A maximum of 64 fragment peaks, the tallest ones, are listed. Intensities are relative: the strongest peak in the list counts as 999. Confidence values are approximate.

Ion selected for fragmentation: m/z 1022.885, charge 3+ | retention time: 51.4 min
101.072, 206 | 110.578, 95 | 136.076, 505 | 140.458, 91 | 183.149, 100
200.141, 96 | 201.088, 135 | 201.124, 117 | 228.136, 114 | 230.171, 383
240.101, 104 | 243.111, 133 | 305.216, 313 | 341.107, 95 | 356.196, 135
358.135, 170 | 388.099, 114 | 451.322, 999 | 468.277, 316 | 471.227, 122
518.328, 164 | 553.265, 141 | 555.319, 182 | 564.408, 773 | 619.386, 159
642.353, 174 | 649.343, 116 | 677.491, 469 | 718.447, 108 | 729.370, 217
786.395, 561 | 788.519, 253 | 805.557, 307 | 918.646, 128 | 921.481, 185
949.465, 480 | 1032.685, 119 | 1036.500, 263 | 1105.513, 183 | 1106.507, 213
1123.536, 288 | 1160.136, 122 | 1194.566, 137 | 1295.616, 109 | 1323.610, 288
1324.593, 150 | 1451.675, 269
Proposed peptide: (tmtpro)-YSSSGYSSAEQINQDLNIQLLK(tmtpro)
Est. probability: 99%
Mods: a TMTpro tag on the N-terminus and a TMTpro tag on K22
Molecular formula: C122[13C]14H218N30[15N]4O45
Monoisotopic mass: 3065.6166 Da
Matched intensity: 75%
Cleavages seen: 17 of 21
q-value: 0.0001
Protein match: Protein FAM219A (Fam219a, Q9D772)
Protein positions: 96-117
Taxon: Mus musculus
Precursor neutral mass: 3065.633 Da
Ions assigned: immonium Q (101.07) | immonium Y (136.08) | int IN-CO (200.14) | int AE (201.09) | int IN (228.14) | int NQ (243.11) | tag ion (305.22) | int QIN (356.20) | y1 (451.32) | b1 (468.28) | b2 (555.32) | y2 (564.41) | b3 (642.35) | y3 (677.49) | b4 (729.37) | b5 (786.40) | y4-NH3 (788.52) | y4 (805.56) | y5 (918.65) | b6 (949.47) | y6 (1032.69) | b7 (1036.50) | b8-H2O (1105.51) | b8 (1123.54) | b9 (1194.57) | a10 (1295.62) | b10 (1323.61) | b11 (1451.68)

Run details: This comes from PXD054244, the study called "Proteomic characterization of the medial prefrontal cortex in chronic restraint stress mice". Sampled organism(s): Mus musculus. Sample details: material: medial prefrontal cortex. Digestion protease: trypsin. For these measurements the instrument was Orbitrap Fusion Lumos.